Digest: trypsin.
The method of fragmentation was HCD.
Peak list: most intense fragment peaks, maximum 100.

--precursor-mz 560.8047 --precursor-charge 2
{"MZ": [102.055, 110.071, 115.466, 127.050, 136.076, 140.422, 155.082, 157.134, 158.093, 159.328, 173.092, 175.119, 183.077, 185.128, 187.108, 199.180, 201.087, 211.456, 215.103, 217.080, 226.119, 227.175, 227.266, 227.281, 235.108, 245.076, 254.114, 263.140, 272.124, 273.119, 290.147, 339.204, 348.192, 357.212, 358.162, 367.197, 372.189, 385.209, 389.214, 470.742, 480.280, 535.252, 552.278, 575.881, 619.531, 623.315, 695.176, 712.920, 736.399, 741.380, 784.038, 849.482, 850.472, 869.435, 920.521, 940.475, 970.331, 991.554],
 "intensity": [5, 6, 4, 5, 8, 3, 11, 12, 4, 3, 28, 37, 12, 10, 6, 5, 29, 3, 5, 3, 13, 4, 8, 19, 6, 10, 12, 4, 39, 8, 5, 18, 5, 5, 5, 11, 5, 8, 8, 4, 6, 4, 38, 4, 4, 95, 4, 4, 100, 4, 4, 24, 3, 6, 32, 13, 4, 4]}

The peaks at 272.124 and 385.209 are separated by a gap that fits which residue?
The distance between the peaks is 113.085, which fits the residue mass of leucine or isoleucine (L/I), 113.084.

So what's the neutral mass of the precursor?
1119.595 Da, where the mass equals 2 times (m/z − 1.00728).

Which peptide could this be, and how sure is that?
EAALLAYVDR, very strong, 99%

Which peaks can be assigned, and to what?
102.055	a1
136.076	immonium Y
157.134	int(AL-CO)
158.093	y1-NH3
173.092	a2
175.119	y1
183.077	b2-H2O
185.128	int(AL)
187.108	int(VD-CO)
199.180	int(LL-CO)
201.087	b2
215.103	int(VD)
227.175	int(LL)
235.108	int(AY)
254.114	b3-H2O
263.140	int(YV)
272.124	b3
273.119	y2-NH3
290.147	y2
348.192	int(LAY)
357.212	a4
367.197	b4-H2O
372.189	y3-NH3
385.209	b4
389.214	y3
480.280	b5-H2O
535.252	y4-NH3
552.278	y4
623.315	y5
736.399	y6
849.482	y7
920.521	y8
991.554	y9

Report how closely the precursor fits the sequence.
From the calculated m/z, 560.8035, an error of +2.2 ppm follows.